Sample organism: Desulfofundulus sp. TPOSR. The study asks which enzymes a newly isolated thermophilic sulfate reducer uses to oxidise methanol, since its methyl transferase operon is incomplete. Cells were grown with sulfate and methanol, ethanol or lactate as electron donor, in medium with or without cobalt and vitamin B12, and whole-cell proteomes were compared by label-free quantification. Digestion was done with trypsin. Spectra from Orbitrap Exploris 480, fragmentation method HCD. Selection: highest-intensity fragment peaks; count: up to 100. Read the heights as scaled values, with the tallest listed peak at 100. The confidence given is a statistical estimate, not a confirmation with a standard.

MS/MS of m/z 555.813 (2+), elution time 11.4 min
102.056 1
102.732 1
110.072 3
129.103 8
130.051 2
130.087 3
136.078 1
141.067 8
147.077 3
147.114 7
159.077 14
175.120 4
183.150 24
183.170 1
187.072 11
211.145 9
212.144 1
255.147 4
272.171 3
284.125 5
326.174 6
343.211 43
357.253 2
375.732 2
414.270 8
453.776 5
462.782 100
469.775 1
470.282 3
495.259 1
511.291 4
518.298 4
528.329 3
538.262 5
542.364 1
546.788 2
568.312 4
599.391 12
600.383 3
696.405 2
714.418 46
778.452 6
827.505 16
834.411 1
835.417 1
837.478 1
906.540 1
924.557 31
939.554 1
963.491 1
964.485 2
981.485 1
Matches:
1. GEPIDGKGPIK (confidence 99%)
Modified residues: none
Chemical formula: C49H83N13O16
Monoisotopic mass: 1109.6081 Da
Order not shown by the fragments: G1-E2, P9-I10
Ion assignments: 147.114 = y1; 357.253 = y3; 414.270 = y4; 542.364 = y5; 599.391 = y6; 714.418 = y7; 827.505 = y8; 924.557 = y9; 462.782 = y9 2+; 187.072 = b2; 284.125 = b3; 129.103 = y1-H2O; 130.087 = y1-NH3; 696.405 = y7-H2O; 906.540 = y9-H2O; 453.776 = y9-H2O 2+; 518.298 = y10-H2O 2+; 834.411 = b9-NH3; 159.077 = a2; 183.150 = internal PI-CO; 211.145 = internal PI; 326.174 = internal PID; 511.291 = internal PIDGK; 568.312 = internal PIDGKG; 102.056 = immonium E